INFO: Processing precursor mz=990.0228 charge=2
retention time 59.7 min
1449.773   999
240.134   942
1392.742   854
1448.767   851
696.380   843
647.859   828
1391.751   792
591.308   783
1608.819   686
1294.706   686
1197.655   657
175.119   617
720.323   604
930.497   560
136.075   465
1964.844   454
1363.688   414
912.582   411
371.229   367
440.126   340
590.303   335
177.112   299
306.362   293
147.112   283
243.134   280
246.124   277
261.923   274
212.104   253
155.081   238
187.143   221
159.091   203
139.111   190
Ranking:
1. GTVLC(+57.02)GPPPAVENASLIGAR, 90%
PTMs: carbamidomethylation on C5
Molecular formula: C85H143N25O27S
Calculated monoisotopic mass: 1978.0306 Da
Explained intensity: 63%
Cleavages seen: 8 of 19
Observed mass: 1978.031 Da
Peak identities: 155.081 -> int(GP), 175.119 -> y1, 240.134 -> b3-H2O, 371.229 -> b4, 591.308 -> int(PPPAVE), 647.859 -> y13^2, 696.380 -> y14^2, 930.497 -> y9, 1197.655 -> y12, 1294.706 -> y13, 1363.688 -> b14, 1391.751 -> y14, 1448.767 -> y15, 1449.773 -> y15 M+1, 1608.819 -> y16

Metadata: The sample material stems from Homo sapiens. Recorded for this sample: material: brain-derived extracellular vesicles (prefrontal cortex, post-mortem); clinical group: Alzheimer's disease; extract: enriched-small extracellular vesicles; brain dissociation enzyme: collagenase. Digested with trypsin. Precursors were fragmented using HCD; instrument: Q Exactive.